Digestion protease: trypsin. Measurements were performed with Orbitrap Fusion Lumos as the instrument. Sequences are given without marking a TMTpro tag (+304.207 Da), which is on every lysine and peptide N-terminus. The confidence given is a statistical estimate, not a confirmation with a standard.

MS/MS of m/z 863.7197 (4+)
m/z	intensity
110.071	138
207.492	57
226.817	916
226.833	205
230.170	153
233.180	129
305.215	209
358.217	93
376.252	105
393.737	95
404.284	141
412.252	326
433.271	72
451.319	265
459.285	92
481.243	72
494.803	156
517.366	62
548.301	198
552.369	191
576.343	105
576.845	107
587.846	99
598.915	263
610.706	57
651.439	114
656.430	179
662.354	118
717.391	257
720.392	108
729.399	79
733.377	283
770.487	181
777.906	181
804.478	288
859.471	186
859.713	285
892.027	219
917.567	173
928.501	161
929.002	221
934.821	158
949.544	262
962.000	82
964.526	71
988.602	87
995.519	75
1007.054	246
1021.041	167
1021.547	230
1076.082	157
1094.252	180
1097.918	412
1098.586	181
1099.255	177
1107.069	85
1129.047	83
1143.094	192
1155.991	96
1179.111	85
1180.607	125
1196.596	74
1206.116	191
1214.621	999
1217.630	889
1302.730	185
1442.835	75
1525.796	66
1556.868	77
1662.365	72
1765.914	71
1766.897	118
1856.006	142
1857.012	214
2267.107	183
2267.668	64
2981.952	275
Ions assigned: H immonium 110.071, intact tag 305.215, b1 404.284, y1 451.319, b2 517.366, y2 552.369, y5^2+ 598.915, y3 651.439, y6^2+ 656.430, y14^3+ 717.391, b11^2+ 720.392, y8^2+ 770.487, b12^2+ 777.906, b5 804.478, precursor-NH3^4+ 859.471, y11^2+ 892.027, b6 917.567, y12^2+ 949.544, b7 988.602, y13^2+ 1007.054, b10 1302.730
ID: VLESAIANAEHN[Deamidated]DGADIDDLKVTK 98%
Calculated monoisotopic mass: 3450.8664 Da
Precursor error: -4.8 ppm
Explained intensity: 28%
Measured neutral mass: 3450.850 Da
Order not fixed by the main ion series: E3-A5, N8-E10, G14-D16, I17-D18, L20-K21